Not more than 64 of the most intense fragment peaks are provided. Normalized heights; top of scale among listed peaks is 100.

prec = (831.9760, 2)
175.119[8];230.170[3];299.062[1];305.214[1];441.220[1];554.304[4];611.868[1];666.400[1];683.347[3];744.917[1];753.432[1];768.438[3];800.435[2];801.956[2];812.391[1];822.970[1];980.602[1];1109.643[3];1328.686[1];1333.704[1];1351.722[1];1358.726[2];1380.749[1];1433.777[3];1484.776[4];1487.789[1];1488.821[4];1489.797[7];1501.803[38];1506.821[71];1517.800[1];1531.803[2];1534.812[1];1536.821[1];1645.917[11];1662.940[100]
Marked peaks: 175.119 -> y(1), 305.214 -> tag ion, 441.220 -> y(3), 554.304 -> y(4), 611.868 -> b(5)^2+, 683.347 -> y(5), 744.917 -> b(7)^2+, 812.391 -> y(6), 822.970 -> parent-18^2+, 980.602 -> b(3), 1109.643 -> b(4), 1488.821 -> b(7), 1662.940 -> parent
Candidate peptides: {"[+304.2071]-NK[+304.2071]EELHER": "highly likely, 90%"}
Elemental formula: C59[13C]14H121N17[15N]4O22 | Bond coverage: 5 of 7 | From protein: Glyoxylate reductase/hydroxypyruvate reductase (LOC103050057, A0A9F5ID62) | Residues: 89-96 | Protein's organism: Python bivittatus | Neutral mass: 1661.937 Da | Order not fixed by the main ion series: N1-K2, H6-E7

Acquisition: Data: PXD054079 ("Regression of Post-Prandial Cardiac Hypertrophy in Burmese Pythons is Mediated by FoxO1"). The sample is from Python bivittatus. Recorded for this sample: material: heart ventricle tissue; mixed: pooled feeding timepoints (TMT multiplex). Peptides were generated by digestion with trypsin. Instrument for these spectra: Q Exactive HF-X. These are deconvoluted peaks, so an ion of higher charge, the precursor included, can appear at its 1+ m/z.